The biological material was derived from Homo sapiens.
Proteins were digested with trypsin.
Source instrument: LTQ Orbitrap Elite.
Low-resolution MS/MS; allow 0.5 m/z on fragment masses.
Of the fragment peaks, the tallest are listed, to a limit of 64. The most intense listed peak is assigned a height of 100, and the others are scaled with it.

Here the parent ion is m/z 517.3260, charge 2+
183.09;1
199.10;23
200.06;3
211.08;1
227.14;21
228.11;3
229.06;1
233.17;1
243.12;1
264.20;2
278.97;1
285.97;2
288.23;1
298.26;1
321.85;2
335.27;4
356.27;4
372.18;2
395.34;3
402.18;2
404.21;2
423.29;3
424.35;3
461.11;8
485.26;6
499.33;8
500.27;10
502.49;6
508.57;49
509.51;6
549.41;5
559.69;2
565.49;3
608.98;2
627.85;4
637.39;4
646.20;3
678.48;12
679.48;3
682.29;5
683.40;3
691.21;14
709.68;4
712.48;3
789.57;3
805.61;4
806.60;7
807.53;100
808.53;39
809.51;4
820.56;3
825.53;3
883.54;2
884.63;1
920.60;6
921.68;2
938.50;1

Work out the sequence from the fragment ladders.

The precursor ion at m/z 517.3260 carries charge 2+, so its neutral mass is 1032.637 Da.

We read the y series from the C-terminus, starting from water plus a proton (19.018):
y2 264.20: +245.18 = a gap that fits M + N (order open)
y3 335.27: +71.07 = A
y5 549.41: +214.14 = a gap that fits D + V, or L/I + T (order open)
y6 678.48: +129.07 = E
y7 807.53: +129.05 = E
y8 920.60: +113.07 = L/I
From the end of the y ladder to the whole peptide (MH+): 113.04 = L/I

b series, N-terminal end first, starting from the mass of a proton (1.007):
b2 227.14: +226.13 = a gap that fits E + P, or L/I + L/I (order open)
b3 356.27: +129.13 = E
b4 485.26: +128.99 = E
b? 883.54: +398.28 = an open gap
From the last b ion to the whole peptide (MH+ - H2O): 132.09 = an open gap

From b 883.54, y 264.20 and the neutral mass: 113.09 = L/I

From these steps alone: LLEE[214.14]AL[132.09]. L stands for leucine or isoleucine, which have the same mass.

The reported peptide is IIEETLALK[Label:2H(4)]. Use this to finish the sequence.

214.14 Da is TL, whose residues add up to 214.132.
132.09 Da is K[Label:2H(4)], whose residues add up to 132.120.
Whole peptide: calculated 1032.637 Da, measured 1032.637.

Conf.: 0.99
Annotated peaks: y7 (807.53) | precursor-H2O^2+ (508.57) | y7 M+1 (808.53) | a2 (199.10) | b2 (227.14) | y6 (678.48) | b4 (485.26) | y8 (920.60) | y5 (549.41) | b3 (356.27) | y3 (335.27) | y6 M+1 (679.48) | y7-H2O (789.57) | b8 (883.54) | y8 M+1 (921.68) | y2 (264.20) | b8 M+1 (884.63)